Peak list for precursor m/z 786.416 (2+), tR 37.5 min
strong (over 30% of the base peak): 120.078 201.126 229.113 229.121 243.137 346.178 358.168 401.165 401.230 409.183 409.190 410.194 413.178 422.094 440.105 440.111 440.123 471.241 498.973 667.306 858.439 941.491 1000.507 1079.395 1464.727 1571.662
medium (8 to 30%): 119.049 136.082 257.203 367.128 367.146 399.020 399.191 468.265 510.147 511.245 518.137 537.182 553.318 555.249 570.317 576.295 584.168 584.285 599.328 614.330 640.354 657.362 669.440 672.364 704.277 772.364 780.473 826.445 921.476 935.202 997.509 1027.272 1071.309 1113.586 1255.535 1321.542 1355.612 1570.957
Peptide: DIELVSNSAALIQQA
Confidence in the match: high, 90%
Also possible: none found
Modifications: none | Elemental formula: C67H114N18O25 | Protein's organism: Homo sapiens | Precursor neutral mass: 1570.817 Da | Order not shown by the fragments: D1-I2, N7-S8, Q13-A15
Labelled peaks: a2 (201.126), b2 (229.121), y3 (346.178), b3 (358.168), b4 (471.241), b5 (570.317), b6 (657.362), b8 (858.439), b10 (1000.507), b11 (1113.586)

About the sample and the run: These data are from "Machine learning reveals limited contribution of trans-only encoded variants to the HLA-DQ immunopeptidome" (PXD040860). This sample is of Homo sapiens origin. The sample: run type: fraction series; strain: IHW09063; material: HLA-homozygous B lymphoblastoid cells; medium: RPMI with 15% fetal bovine serum and sodium pyruvate; extract: HLA-DQ-bound peptides (SPVL3 antibody affinity eluate); fraction: RP-HPLC fraction 23. No protease was used to prepare these peptides. MS instrument: TripleTOF 5600.